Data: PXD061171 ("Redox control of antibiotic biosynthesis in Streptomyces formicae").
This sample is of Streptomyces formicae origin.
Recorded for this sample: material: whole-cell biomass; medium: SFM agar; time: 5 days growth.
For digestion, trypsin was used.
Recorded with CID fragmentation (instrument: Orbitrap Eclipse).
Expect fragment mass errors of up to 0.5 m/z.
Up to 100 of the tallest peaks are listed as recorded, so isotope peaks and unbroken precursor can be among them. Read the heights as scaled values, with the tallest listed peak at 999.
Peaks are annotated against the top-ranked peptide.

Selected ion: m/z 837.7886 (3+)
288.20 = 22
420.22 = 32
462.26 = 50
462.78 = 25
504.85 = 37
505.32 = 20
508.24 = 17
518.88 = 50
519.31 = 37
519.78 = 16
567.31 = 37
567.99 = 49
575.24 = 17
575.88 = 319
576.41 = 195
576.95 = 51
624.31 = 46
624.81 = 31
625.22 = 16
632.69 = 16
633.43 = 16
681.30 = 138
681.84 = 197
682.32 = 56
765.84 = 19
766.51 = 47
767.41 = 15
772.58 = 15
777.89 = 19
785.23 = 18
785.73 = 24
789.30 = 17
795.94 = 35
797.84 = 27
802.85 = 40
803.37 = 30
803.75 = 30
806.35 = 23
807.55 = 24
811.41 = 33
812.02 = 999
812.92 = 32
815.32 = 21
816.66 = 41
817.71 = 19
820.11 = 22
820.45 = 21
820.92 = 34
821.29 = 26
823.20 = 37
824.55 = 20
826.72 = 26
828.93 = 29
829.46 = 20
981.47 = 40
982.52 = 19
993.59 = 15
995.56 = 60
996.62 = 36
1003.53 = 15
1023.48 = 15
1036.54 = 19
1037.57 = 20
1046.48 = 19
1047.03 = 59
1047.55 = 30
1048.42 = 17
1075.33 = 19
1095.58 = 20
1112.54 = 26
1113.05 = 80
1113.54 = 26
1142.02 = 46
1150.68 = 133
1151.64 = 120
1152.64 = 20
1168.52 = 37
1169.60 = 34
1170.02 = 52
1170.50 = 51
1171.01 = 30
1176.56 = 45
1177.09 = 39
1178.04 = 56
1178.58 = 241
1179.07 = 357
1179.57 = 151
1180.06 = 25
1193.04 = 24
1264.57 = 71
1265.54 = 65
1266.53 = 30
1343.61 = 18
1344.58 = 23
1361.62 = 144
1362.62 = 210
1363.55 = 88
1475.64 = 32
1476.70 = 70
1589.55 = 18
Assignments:
- y2, 288.20
- y5, 681.30
- y7, 981.47
- y10, 1264.57
- y11, 1361.62
- y12, 1475.64
- b1, 420.22
- b3++, 462.26
- b4++, 518.88
- b5, 1150.68
- b5++, 575.88
- b14++, 1113.05
- y11-NH3, 1344.58
- a2, 824.55
- y7 isotope, 982.52
- b5 isotope, 1151.64
- y10 isotope, 1265.54
Peptide call: (+304.21)-DK(+304.21)ALNPPGEWNTYEIR, 0.99
Elemental formula: C101[13C]14H177N25[15N]4O33; Theoretical neutral mass: 2510.3415 Da; Mass error: +1.0 ppm; Species: Streptomyces formicae; Precursor neutral mass: 2510.344 Da; Order not shown by the fragments: K2-A3, P7-E9, W10-N11, T12-E14, I15-R16